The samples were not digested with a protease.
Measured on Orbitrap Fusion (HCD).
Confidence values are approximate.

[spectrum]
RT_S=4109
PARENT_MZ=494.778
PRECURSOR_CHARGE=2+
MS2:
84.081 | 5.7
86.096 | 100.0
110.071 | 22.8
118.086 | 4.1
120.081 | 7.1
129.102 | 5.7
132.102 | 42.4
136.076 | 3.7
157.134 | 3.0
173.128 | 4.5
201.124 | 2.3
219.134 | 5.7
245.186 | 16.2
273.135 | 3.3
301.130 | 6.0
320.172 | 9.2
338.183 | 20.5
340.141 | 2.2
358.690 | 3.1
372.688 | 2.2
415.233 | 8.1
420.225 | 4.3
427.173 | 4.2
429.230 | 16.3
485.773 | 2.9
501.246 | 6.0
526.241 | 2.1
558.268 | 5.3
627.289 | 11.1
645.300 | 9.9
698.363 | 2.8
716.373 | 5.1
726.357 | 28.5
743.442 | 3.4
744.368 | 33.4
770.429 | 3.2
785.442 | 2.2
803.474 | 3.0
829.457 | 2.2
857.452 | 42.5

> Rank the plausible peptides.
SLHYGSVLL
Estimated confidence: firm, 99%
Next best: none in contention

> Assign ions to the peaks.
imm. L/I	86.096
imm. H	110.071
y1	132.102
imm. Y	136.076
a2	173.128
b2	201.124
y2	245.186
internal HY-28	273.135
internal HY	301.130
b3-18	320.172
b3	338.183
b7(2+)	372.688
b8-18(2+)	420.225
b8(2+)	429.230
p-18(2+)	485.773
b4	501.246
b5	558.268
b6-18	627.289
b6	645.300
a7	716.373
b7-18	726.357
b7	744.368
a8	829.457
b8	857.452

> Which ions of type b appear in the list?
b2, b3, b4, b5, b6, b7 and b8.

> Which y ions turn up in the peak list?
y1 and y2.